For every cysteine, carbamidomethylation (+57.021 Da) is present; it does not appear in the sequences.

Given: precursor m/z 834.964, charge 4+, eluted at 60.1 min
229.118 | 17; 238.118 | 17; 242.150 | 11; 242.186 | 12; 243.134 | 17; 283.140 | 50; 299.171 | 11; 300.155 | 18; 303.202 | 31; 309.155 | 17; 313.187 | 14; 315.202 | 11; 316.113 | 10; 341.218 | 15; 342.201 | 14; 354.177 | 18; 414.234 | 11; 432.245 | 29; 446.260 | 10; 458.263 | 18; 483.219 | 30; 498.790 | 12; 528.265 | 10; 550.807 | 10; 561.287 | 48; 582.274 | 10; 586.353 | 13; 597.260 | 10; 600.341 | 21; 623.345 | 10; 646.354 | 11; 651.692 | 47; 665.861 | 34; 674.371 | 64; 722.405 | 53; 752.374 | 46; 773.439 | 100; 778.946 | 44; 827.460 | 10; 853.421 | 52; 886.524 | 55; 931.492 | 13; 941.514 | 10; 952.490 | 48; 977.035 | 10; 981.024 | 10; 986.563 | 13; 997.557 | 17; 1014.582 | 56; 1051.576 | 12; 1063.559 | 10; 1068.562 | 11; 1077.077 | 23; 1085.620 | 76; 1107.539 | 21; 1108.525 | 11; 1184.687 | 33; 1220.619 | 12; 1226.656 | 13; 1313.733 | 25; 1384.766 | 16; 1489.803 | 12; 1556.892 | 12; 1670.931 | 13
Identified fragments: 303.202 is y3+ +GVK, 432.245 is y4+ +E, 561.287 is y5+ +E, 674.371 is y6+ +I, 773.439 is y7+ +V, 886.524 is y8+ +I, 1014.582 is y9+ +Q, 1085.620 is y10+ +A, 1184.687 is y11+ +V, 1313.733 is y12+ +E, 1384.766 is y13+ +A, 242.186 is b2+ +KL, 458.263 is b4+ +TD, 586.353 is b5+ +K, 986.563 is b9+, 550.807 is b10++ +N, 600.341 is b11++ +V, 665.861 is b12++ +M, 722.405 is b13++ +L, 1556.892 is b14+ +L, 778.946 is b14++, 1670.931 is b15+ +N, 941.514 is b17++ +PN, 977.035 is b18++ +A, 651.692 is b18+++, 1077.077 is b20++ +AE, 414.234 is y4-H2O+, 997.557 is y9-NH3+, 498.790 is y9-H2O++, 827.460 is b15-NH3++, 1068.562 is b20-NH3++, 229.118 is int. EV, 242.150 is int. QI, 243.134 is int. IE, 283.140 is int. PNA, 299.171 is int. VAQ, 300.155 is int. AEV, 313.187 is int. VNV, 316.113 is int. EEG, 341.218 is int. LLN, 342.201 is int. VIE, 354.177 is int. PNAA, 483.219 is int. PNAAE
Rank 1: KLTDKPFGVNVMLLNPNAAEVAQIVIEEGVK
Estimated probability: 0.99
PTMs: none | Molecular formula: C150H250N38O45S | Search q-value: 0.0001 | Order not fixed by the main ion series: K1-L2, T3-D4, P6-V9, P16-N17, G29-K31

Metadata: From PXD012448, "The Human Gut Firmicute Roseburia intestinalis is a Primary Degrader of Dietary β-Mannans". Organism(s): Roseburia intestinalis L1-82. Experimental condition: strain: L1-82; genome: PRJNA30005; medium: YCFA with 0.5% glucose; time: mid-exponential phase. Digested with trypsin. Mass spectrometer: Q Exactive. Fragmentation method: HCD.